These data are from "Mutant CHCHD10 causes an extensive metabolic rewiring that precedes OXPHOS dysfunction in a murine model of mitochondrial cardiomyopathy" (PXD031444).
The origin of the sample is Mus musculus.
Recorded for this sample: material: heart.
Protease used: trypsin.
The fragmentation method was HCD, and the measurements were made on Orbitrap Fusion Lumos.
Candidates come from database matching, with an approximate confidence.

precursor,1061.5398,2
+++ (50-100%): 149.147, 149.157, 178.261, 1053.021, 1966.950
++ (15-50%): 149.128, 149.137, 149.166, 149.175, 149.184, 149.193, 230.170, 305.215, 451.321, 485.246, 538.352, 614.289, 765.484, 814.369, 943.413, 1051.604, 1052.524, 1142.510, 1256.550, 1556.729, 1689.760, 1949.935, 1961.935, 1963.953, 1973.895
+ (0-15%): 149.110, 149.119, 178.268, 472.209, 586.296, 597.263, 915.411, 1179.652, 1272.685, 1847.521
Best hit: RQAEEAEEQANTNLSK(tmtpro)
Confidence in the match: 0.99
Modifications: a TMTpro tag on K16; Mass error: +1.3 ppm; Observed mass: 2121.065 Da; Order not shown by the fragments: R1-E4, A6-E7, N13-L14
Ions assigned: tag ion 305.215; y1 451.321; b8(2+) 472.209; b4 485.246; y2 538.352; a5 586.296; b5-17 597.263; b5 614.289; y4 765.484; b7 814.369; a8 915.411; b8 943.413; y7 1051.604; p-18(2+) 1052.524; p-17(2+) 1053.021; b10 1142.510; b11 1256.550